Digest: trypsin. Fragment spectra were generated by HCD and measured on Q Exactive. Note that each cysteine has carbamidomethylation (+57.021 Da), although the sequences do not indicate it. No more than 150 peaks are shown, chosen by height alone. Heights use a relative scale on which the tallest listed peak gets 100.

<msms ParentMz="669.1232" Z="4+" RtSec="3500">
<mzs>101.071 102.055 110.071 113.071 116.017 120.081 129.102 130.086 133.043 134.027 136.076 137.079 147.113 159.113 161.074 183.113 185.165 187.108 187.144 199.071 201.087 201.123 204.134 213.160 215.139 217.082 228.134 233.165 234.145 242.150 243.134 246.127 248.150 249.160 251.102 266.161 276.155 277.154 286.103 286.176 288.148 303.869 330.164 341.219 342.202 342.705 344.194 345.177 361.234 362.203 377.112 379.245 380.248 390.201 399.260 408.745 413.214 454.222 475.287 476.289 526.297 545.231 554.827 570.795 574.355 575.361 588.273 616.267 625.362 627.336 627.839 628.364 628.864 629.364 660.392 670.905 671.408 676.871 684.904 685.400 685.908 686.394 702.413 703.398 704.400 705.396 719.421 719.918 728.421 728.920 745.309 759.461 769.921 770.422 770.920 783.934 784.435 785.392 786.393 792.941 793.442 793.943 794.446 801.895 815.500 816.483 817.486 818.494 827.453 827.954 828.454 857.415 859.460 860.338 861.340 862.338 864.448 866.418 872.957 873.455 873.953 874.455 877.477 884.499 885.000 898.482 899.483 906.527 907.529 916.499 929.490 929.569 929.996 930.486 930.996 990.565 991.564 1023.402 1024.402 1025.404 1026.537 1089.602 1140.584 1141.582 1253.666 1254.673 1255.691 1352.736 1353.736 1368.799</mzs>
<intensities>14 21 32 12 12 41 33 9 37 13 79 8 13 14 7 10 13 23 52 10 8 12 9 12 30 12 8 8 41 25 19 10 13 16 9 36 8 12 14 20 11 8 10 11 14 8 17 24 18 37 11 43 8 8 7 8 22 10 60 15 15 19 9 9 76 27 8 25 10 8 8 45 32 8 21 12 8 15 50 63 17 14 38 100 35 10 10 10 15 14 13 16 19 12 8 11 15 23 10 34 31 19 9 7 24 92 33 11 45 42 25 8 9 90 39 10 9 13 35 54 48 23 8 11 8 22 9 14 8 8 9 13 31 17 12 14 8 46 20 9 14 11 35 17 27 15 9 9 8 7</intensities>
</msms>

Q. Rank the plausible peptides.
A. HKIPVKYLEFISECIIQ[Deamidated]VLQSK
Probability correct: 0.95

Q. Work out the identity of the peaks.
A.
y1 147.113
y2 234.145
y3 362.203
y4 475.287
y5 574.355
y6 703.398
y7 816.483
y7 2+ 408.745
y8 929.569
y9 1089.602
b2 266.161
b3 379.245
b9 2+ 554.827
b10 2+ 628.364
b11 1368.799
b11 2+ 684.904
b12 2+ 728.421
b13 2+ 792.941
b14 2+ 872.957
y1-H2O 129.102
y1-NH3 130.086
y3-H2O 344.194
y3-NH3 345.177
b2-H2O 248.150
b3-H2O 361.234
b12-H2O 2+ 719.421
b13-H2O 2+ 783.934
b13-NH3 2+ 784.435
b14-NH3 2+ 864.448
IS-H2O internal 183.113
VL-CO internal 185.165
SE-H2O internal 199.071
IS internal 201.123
VL internal 213.160
LE-CO internal 215.139
SE internal 217.082
LQ internal 242.150
LE internal 243.134
YL-CO internal 249.160
YL internal 277.154
ISE internal 330.164
VLQ internal 341.219
IQ[Deamidated]V internal 342.202
SEC internal 377.112
LEF internal 390.201
Imm-Q 101.071
Imm-E 102.055
Imm-H 110.071
Imm-F 120.081
Imm-C(cam) 133.043
Imm-Y 136.076
Imm-Y M+1 137.079
b3 M+1 380.248
y4 M+1 476.289
y5 M+1 575.361
b10 2+ M+1 628.864
b10 2+ M+2 629.364
b11 2+ M+1 685.400
b11 2+ M+2 685.908
y6 M+1 704.400
b12-H2O 2+ M+1 719.918
b12 2+ M+1 728.920
b13 2+ M+1 793.442
b13 2+ M+2 793.943
b13 2+ M+3 794.446
y7 M+1 817.486
y7 M+2 818.494
b14 2+ M+1 873.455
b14 2+ M+2 873.953
b14 2+ M+3 874.455

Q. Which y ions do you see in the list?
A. y1, y2, y3, y4, y5, y6, y7, y8 and y9.

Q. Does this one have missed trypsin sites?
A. The enzyme failed to cut after K2 and K6, giving a count of 2.

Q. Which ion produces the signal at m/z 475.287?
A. The m/z 475.287 peak is y4, meaning the last 4 residues (LQSK), charge 1+.

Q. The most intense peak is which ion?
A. The peak at m/z 703.398 is assigned to y6, which represents the last 6 residues (QVLQSK), charge 1+.